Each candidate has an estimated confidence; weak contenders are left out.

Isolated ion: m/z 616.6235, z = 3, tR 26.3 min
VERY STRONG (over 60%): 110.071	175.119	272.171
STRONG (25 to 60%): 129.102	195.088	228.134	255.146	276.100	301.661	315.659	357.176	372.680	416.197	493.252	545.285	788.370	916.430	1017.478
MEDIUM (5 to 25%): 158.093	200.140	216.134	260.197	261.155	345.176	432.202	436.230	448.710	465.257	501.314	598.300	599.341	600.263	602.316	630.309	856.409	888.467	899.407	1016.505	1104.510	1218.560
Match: HGQLGHNSTQNELRPC(+57.02)
Confidence: 99%
Alternatives: none in contention
PTMs: carbamidomethylation on C16
Chemical formula: C74H118N28O26S
Monoisotopic mass: 1846.8493 Da
Intensity explained: 57%
Bond coverage: 11 of 15
Observed mass: 1846.849 Da
Residues whose order the peaks leave open: H1-G2, Q3-L4, N11-E12, P15-C16
Fragment matches:
110.071  imm. H
195.088  b2
276.100  y2
315.659  b6^2
357.176  int. NEL
372.680  b7^2
416.197  b8^2
432.202  y3
436.230  b4
465.257  a5
493.252  b5
545.285  y4
602.316  a6
630.309  b6
788.370  y6
899.407  y7-NH3
916.430  y7
1017.478  y8
1104.510  y9
1218.560  y10

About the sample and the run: Sample source (organism): Homo sapiens. Recorded for this sample: clinical group: histologically normal; time: adult; material: ovary; extract: SDS-PAGE gel protein fractionation; method: gel fractionation, LTQ Orbitrap Elite; fraction: 08. Fragmentation type: HCD.